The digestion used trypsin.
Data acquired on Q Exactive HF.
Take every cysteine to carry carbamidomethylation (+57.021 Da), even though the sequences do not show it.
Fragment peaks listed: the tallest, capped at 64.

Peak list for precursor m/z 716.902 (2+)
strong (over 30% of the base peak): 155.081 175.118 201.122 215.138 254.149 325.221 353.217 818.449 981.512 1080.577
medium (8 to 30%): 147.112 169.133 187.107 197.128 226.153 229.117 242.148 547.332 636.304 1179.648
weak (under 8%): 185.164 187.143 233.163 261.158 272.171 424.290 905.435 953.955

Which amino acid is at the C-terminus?
Arginine (R)

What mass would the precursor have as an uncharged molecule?
1431.789 Da, calculated as (m/z − 1.00728) × 2.

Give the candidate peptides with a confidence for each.
#1 GPVVVYGVDKFPR (99%)

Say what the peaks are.
981.512 -> y8 | 254.149 -> b3 | 1080.577 -> y9 | 175.118 -> y1 | 818.449 -> y7 | 353.217 -> b4 | 155.081 -> b2 | 325.221 -> a4 | 197.128 -> PV internal | 169.133 -> PV-CO internal | 547.332 -> y4 | 1179.648 -> y10 | 226.153 -> a3 | 272.171 -> y2

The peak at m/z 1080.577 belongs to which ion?
The signal at m/z 1080.577 is annotated y9: the last 9 residues (VYGVDKFPR), charge 1+.